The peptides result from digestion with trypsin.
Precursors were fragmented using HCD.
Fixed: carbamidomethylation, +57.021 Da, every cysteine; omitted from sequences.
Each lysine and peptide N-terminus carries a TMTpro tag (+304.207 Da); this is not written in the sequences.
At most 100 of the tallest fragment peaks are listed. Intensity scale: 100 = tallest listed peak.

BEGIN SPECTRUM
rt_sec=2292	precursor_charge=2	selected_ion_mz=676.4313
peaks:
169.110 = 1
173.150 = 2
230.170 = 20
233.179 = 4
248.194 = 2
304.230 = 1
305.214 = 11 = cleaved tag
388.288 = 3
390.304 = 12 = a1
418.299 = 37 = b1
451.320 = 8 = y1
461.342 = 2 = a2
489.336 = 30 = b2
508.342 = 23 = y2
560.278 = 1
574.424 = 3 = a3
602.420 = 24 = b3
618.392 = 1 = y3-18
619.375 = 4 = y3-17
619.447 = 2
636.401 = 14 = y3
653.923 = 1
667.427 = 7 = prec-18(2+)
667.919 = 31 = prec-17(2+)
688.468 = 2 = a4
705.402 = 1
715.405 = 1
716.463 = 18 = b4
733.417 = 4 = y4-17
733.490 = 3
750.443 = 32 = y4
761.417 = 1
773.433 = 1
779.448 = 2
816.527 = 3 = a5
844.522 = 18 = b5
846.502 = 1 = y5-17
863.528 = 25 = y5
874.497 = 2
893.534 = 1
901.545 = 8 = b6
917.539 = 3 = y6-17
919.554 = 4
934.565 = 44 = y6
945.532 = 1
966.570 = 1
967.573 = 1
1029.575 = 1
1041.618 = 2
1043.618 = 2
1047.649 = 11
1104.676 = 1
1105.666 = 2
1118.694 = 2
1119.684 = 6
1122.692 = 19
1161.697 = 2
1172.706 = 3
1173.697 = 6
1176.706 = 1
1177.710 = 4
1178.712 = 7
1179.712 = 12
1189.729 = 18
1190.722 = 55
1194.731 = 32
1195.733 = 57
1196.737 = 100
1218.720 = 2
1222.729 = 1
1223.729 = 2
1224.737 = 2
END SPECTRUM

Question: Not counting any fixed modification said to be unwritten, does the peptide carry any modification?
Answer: No, nothing to report.

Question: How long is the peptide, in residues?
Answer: 7 residues long.

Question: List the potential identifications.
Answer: LALNQGK, confident, 99%